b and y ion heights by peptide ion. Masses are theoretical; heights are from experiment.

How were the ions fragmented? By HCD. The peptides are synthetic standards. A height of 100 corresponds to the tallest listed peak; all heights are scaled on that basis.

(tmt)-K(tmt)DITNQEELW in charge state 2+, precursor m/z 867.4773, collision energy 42
* Mz=205.097 | h=70 | assignment=y1
* Mz=318.181 | h=17 | assignment=y2
* Mz=515.818 | h=100 | assignment=b5++
* Mz=579.848 | h=93 | assignment=b6++
* Mz=587.428 | h=20 | assignment=b1
* Mz=644.369 | h=57 | assignment=b7++
* Mz=702.455 | h=70 | assignment=b2
* Mz=708.890 | h=20 | assignment=b8++
* Mz=815.539 | h=10 | assignment=b3
* Mz=916.587 | h=7 | assignment=b4
* Mz=1030.630 | h=23 | assignment=b5
* Mz=1158.688 | h=7 | assignment=b6
* Mz=1287.731 | h=7 | assignment=b7

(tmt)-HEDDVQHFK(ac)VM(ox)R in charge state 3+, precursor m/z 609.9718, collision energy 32
* Mz=175.119 | h=19 | assignment=y1
* Mz=322.154 | h=5 | assignment=y2
* Mz=363.666 | h=60 | assignment=b4++
* Mz=367.229 | h=11 | assignment=b1
* Mz=413.201 | h=17 | assignment=b5++
* Mz=421.223 | h=11 | assignment=y3
* Mz=438.231 | h=47 | assignment=y6++
* Mz=477.230 | h=25 | assignment=b6++
* Mz=496.272 | h=10 | assignment=b2
* Mz=502.261 | h=9 | assignment=y7++
* Mz=545.759 | h=55 | assignment=b7++
* Mz=551.795 | h=26 | assignment=y8++
* Mz=591.328 | h=37 | assignment=y4
* Mz=611.299 | h=29 | assignment=b3
* Mz=619.294 | h=16 | assignment=b8++
* Mz=704.346 | h=21 | assignment=b9++
* Mz=726.326 | h=100 | assignment=b4
* Mz=738.397 | h=41 | assignment=y5
* Mz=753.881 | h=12 | assignment=b10++
* Mz=825.394 | h=50 | assignment=b5
* Mz=827.398 | h=9 | assignment=b11++
* Mz=875.456 | h=32 | assignment=y6
* Mz=953.453 | h=67 | assignment=b6
* Mz=1003.514 | h=7 | assignment=y7

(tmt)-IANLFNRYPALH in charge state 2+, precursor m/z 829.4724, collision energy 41
* Mz=156.077 | h=100 | assignment=y1
* Mz=269.161 | h=23 | assignment=y2
* Mz=340.198 | h=6 | assignment=y3
* Mz=343.254 | h=43 | assignment=b1
* Mz=414.291 | h=26 | assignment=b2
* Mz=437.251 | h=25 | assignment=y4
* Mz=528.334 | h=48 | assignment=b3
* Mz=529.819 | h=18 | assignment=b7++
* Mz=641.418 | h=44 | assignment=b4
* Mz=659.877 | h=7 | assignment=b9++
* Mz=695.396 | h=10 | assignment=b10++
* Mz=751.938 | h=6 | assignment=b11++
* Mz=756.415 | h=6 | assignment=y6
* Mz=788.487 | h=31 | assignment=b5
* Mz=870.458 | h=8 | assignment=y7
* Mz=902.530 | h=25 | assignment=b6
* Mz=1244.653 | h=8 | assignment=y10
* Mz=1315.691 | h=19 | assignment=y11

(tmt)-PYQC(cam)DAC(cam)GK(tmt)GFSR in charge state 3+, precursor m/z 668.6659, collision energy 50
* Mz=175.119 | h=100 | assignment=y1
* Mz=262.151 | h=14 | assignment=y2
* Mz=327.223 | h=5 | assignment=b1
* Mz=409.219 | h=9 | assignment=y3
* Mz=466.241 | h=15 | assignment=y4
* Mz=490.286 | h=52 | assignment=b2
* Mz=556.298 | h=6 | assignment=y8++
* Mz=618.345 | h=40 | assignment=b3
* Mz=778.376 | h=6 | assignment=b4
* Mz=880.520 | h=5 | assignment=y6
* Mz=893.402 | h=34 | assignment=b5
* Mz=964.440 | h=4 | assignment=b6
* Mz=1111.588 | h=12 | assignment=y8
* Mz=1226.615 | h=3 | assignment=y9
* Mz=1386.646 | h=3 | assignment=y10

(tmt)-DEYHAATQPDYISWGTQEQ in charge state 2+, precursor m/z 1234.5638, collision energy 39
* Mz=147.076 | h=19 | assignment=y1
* Mz=276.119 | h=5 | assignment=y2
* Mz=345.197 | h=27 | assignment=b1
* Mz=404.178 | h=3 | assignment=y3
* Mz=474.240 | h=55 | assignment=b2
* Mz=505.225 | h=2 | assignment=y4
* Mz=562.247 | h=2 | assignment=y5
* Mz=637.303 | h=75 | assignment=b3
* Mz=679.315 | h=38 | assignment=b10++
* Mz=748.326 | h=2 | assignment=y6
* Mz=760.846 | h=10 | assignment=b11++
* Mz=774.362 | h=100 | assignment=b4
* Mz=817.388 | h=16 | assignment=b12++
* Mz=845.399 | h=78 | assignment=b5
* Mz=860.904 | h=3 | assignment=b13++
* Mz=916.436 | h=51 | assignment=b6
* Mz=1017.484 | h=18 | assignment=b7
* Mz=1145.542 | h=29 | assignment=b8
* Mz=1357.622 | h=10 | assignment=b10
* Mz=1520.686 | h=2 | assignment=b11

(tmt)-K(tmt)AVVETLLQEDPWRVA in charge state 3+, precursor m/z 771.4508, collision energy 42
* Mz=294.218 | h=8 | assignment=b1++
* Mz=314.682 | h=2 | assignment=y5++
* Mz=329.736 | h=21 | assignment=b2++
* Mz=345.224 | h=6 | assignment=y3
* Mz=379.270 | h=30 | assignment=b3++
* Mz=428.805 | h=18 | assignment=b4++
* Mz=493.326 | h=50 | assignment=b5++
* Mz=531.304 | h=3 | assignment=y4
* Mz=543.850 | h=42 | assignment=b6++
* Mz=587.428 | h=6 | assignment=b1
* Mz=600.392 | h=17 | assignment=b7++
* Mz=628.357 | h=100 | assignment=y5
* Mz=656.934 | h=2 | assignment=b8++
* Mz=658.465 | h=7 | assignment=b2
* Mz=757.534 | h=7 | assignment=b3
* Mz=842.998 | h=1 | assignment=b11++
* Mz=856.602 | h=5 | assignment=b4
* Mz=872.426 | h=2 | assignment=y7
* Mz=985.645 | h=7 | assignment=b5
* Mz=1000.485 | h=5 | assignment=y8
* Mz=1086.692 | h=5 | assignment=b6
* Mz=1113.569 | h=4 | assignment=y9
* Mz=1199.776 | h=2 | assignment=b7
* Mz=1226.653 | h=2 | assignment=y10
* Mz=1312.860 | h=2 | assignment=b8
* Mz=1327.700 | h=2 | assignment=y11

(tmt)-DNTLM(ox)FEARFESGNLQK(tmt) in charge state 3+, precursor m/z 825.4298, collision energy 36
* Mz=345.197 | h=39 | assignment=b1
* Mz=376.276 | h=55 | assignment=y1
* Mz=438.261 | h=2 | assignment=y6++
* Mz=459.240 | h=14 | assignment=b2
* Mz=504.334 | h=28 | assignment=y2
* Mz=560.288 | h=26 | assignment=b3
* Mz=617.418 | h=13 | assignment=y3
* Mz=654.367 | h=6 | assignment=y9++
* Mz=662.332 | h=5 | assignment=b9++
* Mz=673.372 | h=34 | assignment=b4
* Mz=689.886 | h=100 | assignment=y10++
* Mz=731.461 | h=9 | assignment=y4
* Mz=754.407 | h=12 | assignment=y11++
* Mz=788.483 | h=19 | assignment=y5
* Mz=800.387 | h=4 | assignment=b11++
* Mz=820.407 | h=36 | assignment=b5
* Mz=827.941 | h=15 | assignment=y12++
* Mz=875.515 | h=39 | assignment=y6
* Mz=901.459 | h=4 | assignment=y13++
* Mz=929.436 | h=5 | assignment=b14++
* Mz=958.001 | h=2 | assignment=y14++
* Mz=967.476 | h=6 | assignment=b6
* Mz=985.978 | h=2 | assignment=b15++
* Mz=1004.557 | h=23 | assignment=y7
* Mz=1008.525 | h=2 | assignment=y15++
* Mz=1050.007 | h=4 | assignment=b16++
* Mz=1065.546 | h=6 | assignment=y16++
* Mz=1096.518 | h=9 | assignment=b7
* Mz=1151.626 | h=25 | assignment=y8
* Mz=1167.555 | h=3 | assignment=b8
* Mz=1378.764 | h=2 | assignment=y10

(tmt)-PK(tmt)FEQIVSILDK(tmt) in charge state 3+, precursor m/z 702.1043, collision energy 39
* Mz=342.744 | h=5 | assignment=b2++
* Mz=376.276 | h=54 | assignment=y1
* Mz=416.278 | h=6 | assignment=b3++
* Mz=480.800 | h=32 | assignment=b4++
* Mz=491.303 | h=28 | assignment=y2
* Mz=544.829 | h=100 | assignment=b5++
* Mz=601.371 | h=74 | assignment=b6++
* Mz=604.387 | h=37 | assignment=y3
* Mz=650.905 | h=44 | assignment=b7++
* Mz=684.481 | h=2 | assignment=b2
* Mz=694.421 | h=35 | assignment=b8++
* Mz=717.471 | h=11 | assignment=y4
* Mz=750.963 | h=3 | assignment=b9++
* Mz=804.503 | h=34 | assignment=y5
* Mz=807.505 | h=3 | assignment=b10++
* Mz=831.549 | h=1 | assignment=b3
* Mz=865.019 | h=4 | assignment=b11++
* Mz=903.571 | h=15 | assignment=y6
* Mz=960.592 | h=3 | assignment=b4
* Mz=1016.655 | h=3 | assignment=y7
* Mz=1088.651 | h=4 | assignment=b5
* Mz=1144.714 | h=2 | assignment=y8
* Mz=1201.734 | h=2 | assignment=b6
* Mz=1300.803 | h=1 | assignment=b7
* Mz=1387.835 | h=1 | assignment=b8